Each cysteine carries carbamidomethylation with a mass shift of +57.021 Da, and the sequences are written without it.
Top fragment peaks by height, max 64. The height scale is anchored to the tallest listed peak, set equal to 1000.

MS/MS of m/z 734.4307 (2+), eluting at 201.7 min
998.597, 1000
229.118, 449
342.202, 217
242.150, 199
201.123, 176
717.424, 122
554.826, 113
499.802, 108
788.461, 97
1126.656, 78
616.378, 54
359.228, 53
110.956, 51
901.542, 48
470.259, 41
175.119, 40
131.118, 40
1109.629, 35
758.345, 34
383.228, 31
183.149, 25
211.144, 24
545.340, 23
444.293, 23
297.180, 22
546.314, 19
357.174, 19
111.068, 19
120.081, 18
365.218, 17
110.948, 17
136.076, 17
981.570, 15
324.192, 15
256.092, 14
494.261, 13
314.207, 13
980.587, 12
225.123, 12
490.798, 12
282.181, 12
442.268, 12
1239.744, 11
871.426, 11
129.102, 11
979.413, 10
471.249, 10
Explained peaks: 175.119 y1+, 183.149 internal PL-CO, 201.123 a2+, 211.144 internal PL, 229.118 b2+, 242.150 internal LQ, 282.181 internal PLA, 314.207 a3+, 324.192 b3-H2O+, 342.202 b3+, 383.228 internal PLAT, 442.268 y9-H2O++, 444.293 y4+, 470.259 b4+, 490.798 y10-H2O++, 499.802 y10++, 545.340 y5+, 554.826 y11-H2O++, 616.378 y6+, 717.424 y7+, 788.461 y8+, 901.542 y9+, 980.587 y10-H2O+, 981.570 y10-NH3+, 998.597 y10+, 1109.629 y11-NH3+, 1126.656 y11+, 1239.744 y12+
Candidate peptides: {"DLLQPLATATGLVR": "99%"}
Modified residues: none
Calculated monoisotopic mass: 1466.8457 Da
Precursor error: +0.8 ppm
Backbone bonds with an ion: 10 of 13
Observed mass: 1466.847 Da

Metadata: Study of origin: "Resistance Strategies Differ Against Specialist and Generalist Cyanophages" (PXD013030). Recorded for this sample: organism: Synechococcus; treatment: cyanophage infection. Proteolysis was carried out with trypsin. The mass spectrometer used was Q Exactive, with HCD as the fragmentation method.